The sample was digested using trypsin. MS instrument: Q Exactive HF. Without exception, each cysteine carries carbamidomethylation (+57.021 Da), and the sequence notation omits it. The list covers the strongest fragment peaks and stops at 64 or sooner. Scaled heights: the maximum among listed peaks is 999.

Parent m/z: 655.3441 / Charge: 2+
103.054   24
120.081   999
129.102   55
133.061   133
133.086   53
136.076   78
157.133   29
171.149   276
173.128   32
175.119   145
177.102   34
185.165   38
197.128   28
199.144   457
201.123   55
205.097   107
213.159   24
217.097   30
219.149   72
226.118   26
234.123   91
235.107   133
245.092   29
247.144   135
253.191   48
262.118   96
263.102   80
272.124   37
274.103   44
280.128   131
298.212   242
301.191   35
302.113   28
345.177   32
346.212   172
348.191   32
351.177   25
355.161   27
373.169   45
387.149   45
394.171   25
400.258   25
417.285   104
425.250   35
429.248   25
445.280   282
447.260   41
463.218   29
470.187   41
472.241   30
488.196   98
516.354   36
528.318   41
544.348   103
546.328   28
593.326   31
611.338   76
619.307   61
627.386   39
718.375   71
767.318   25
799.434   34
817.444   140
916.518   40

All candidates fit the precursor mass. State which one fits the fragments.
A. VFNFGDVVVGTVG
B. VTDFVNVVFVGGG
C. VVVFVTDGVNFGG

Option C. Series b and y, matched ions: 1 for A, 3 for B and 9 for C.

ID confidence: 99%
What each peak is:
imm F	120.081
b2	199.144
b4	445.280
a2	171.149
b3	298.212
VVF internal	346.212
b8	817.444
VF internal	247.144
y2	133.061
y3	280.128
FG internal	205.097
a4	417.285
b5	544.348
y3-H2O	262.118
VF-CO internal	219.149
VT internal	201.123
VTDG internal	373.169
TDG internal	274.103
VFVT internal	447.260
b9	916.518
b6-H2O	627.386
DGV internal	272.124
a5	516.354
b8-H2O	799.434
FG-CO internal	177.102
FVT internal	348.191
VT-CO internal	173.128
FVTD internal	463.218
y4	394.171